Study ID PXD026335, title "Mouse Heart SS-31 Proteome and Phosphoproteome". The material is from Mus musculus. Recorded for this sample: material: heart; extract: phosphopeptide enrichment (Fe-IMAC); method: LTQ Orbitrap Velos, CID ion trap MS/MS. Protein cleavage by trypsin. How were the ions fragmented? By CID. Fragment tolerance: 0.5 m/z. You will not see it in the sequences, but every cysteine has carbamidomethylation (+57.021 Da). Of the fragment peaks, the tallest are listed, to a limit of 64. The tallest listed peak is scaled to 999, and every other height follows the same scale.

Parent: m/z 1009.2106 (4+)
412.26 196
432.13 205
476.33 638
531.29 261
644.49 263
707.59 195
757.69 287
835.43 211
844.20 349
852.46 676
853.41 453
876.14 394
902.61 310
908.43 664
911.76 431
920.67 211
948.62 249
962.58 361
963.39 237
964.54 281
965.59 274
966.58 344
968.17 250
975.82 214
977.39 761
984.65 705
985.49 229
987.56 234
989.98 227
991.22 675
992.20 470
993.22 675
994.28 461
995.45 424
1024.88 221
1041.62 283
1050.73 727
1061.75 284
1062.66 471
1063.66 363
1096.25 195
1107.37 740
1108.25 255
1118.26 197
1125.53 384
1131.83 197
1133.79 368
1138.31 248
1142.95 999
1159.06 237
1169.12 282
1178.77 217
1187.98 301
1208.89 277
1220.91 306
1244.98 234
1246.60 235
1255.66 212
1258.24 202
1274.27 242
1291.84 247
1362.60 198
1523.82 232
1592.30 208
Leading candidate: (fo)-DCAGVILYAAECATQVALDGIQCLGGNGYINDFPM(ox)GR
P(correct): 0.85
Molecular formula: C171H265N47O58S4; Calculated mass: 4032.8114 Da; Explained intensity: 38%; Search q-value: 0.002; Protein: Isovaleryl-CoA dehydrogenase, mitochondrial (Ivd, Q9JHI5); Residues: 357-393; Taxon: Mus musculus; Measured neutral mass: 4032.813 Da; Order not fixed by the main ion series: D1-G4, L7-Y8, E11-T14, Q15-V16, I21-Q22, C23-L24, G25-I30, N31-F33, P34-R37
Annotation:
432.13  b4
476.33  y4
531.29  b5
644.49  b6
707.59  y13^2
835.43  y7-NH3
844.20  y15^2
852.46  y7
853.41  y7 isotope
920.67  b8
964.54  y17^2
968.17  b18^2
993.22  y18^2
1041.62  y19-H2O^2
1050.73  y19^2
1062.66  b10
1063.66  b10 isotope
1107.37  y20^2
1142.95  y21^2
1523.82  b14